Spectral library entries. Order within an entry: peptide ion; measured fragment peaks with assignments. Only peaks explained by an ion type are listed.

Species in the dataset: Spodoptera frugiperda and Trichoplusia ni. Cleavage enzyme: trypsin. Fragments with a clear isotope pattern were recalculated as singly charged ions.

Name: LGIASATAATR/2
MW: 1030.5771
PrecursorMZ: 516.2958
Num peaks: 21
112.087 3 imm(R-NH3)
143.118 15 a2
158.092 5 y1-NH3
171.113 20 b2
175.119 26 y1
212.103 4 int. ASA-H2O
230.114 3 int. ASA
242.150 14 int. GIA
259.141 6 y2-NH3
284.197 19 b3
329.182 4 int. GIAS
347.204 6 y3
418.241 11 y4
519.290 25 y5
590.327 27 y6
659.351 8 y7-H2O
677.358 82 y7
730.382 12 y8-H2O
748.395 100 y8
861.481 7 y9
918.501 28 y10
Reliability: 99%

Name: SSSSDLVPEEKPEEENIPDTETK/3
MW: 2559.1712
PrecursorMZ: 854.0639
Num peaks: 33
129.102 54 y1-H2O
130.087 8 y1-NH3
147.077 13 a2
147.113 15 y1
157.061 16 b2-H2O
175.071 20 b2
230.150 8 y2-H2O
244.093 27 b3-H2O
248.161 22 y2
272.088 13 int. SSD-H2O
290.098 21 int. SSD
316.150 11 int. SDL
356.145 52 int. PEE
403.184 12 int. SSDL
443.178 8 int. PDTE
446.152 20 b5-H2O
464.163 14 b5
478.253 22 y4
484.243 36 int. PEEK
559.237 17 b6-H2O
577.247 12 b6
593.279 7 y5
599.229 7 int. PEEEN
672.320 10 y6-H2O
690.330 100 y6
712.313 14 int. PEEENI
765.376 7 y13++
803.410 8 y7
917.462 7 y8
1401.638 74 y12
1867.855 8 y16-NH3
1884.871 71 y16
1983.944 12 y17
Reliability: 99%

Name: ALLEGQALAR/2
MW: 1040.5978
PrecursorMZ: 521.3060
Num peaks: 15
112.087 4 imm(R-NH3)
157.134 94 a2
158.092 7 y1-NH3
175.119 45 y1
185.128 66 b2
246.156 11 y2
298.212 8 b3
359.240 9 y3
430.277 15 y4
558.337 7 y5
598.330 5 y6-NH3
615.357 100 y6
726.389 8 y7-H2O
744.399 92 y7
857.486 68 y8
Reliability: 99%